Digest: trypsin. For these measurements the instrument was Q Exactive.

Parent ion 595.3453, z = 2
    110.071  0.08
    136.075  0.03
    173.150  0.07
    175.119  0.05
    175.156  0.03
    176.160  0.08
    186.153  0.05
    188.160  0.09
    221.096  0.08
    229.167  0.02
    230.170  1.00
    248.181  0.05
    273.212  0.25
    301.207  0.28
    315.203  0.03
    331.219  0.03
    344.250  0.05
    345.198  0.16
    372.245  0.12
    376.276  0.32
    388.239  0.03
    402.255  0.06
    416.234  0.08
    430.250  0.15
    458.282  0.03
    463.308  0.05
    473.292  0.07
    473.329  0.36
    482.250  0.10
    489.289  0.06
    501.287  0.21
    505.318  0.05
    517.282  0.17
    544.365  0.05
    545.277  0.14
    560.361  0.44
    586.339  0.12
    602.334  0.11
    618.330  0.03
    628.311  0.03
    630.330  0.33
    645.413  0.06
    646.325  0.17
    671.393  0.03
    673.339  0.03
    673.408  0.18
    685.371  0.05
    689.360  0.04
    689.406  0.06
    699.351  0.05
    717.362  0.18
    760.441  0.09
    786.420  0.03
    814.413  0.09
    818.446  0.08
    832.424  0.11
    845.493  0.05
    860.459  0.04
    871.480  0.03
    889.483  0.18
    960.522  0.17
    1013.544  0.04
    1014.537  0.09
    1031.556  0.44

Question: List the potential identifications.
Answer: [TMT6plex]-DAETAPK[TMT6plex]
Reliability: confident, 98%

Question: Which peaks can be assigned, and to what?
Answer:
376.28  y1 +K[TMT6plex]
473.33  y2 +P
544.37  y3 +A
645.41  y4 +T
845.49  y6 +AE
345.20  b1 +[TMT6plex]-D
416.23  b2 +A
545.28  b3 +E
646.33  b4 +T
717.36  b5 +A
814.41  b6 +P
628.31  b4-H2O
699.35  b5-H2O
388.24  a2
517.28  a3
618.33  a4
786.42  a6
586.34  parent-H2O^2+
230.17  cleaved tag

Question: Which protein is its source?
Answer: Extracellular matrix organizing protein FRAS1 (FRAS1, Q86XX4), residues 1622 to 1628.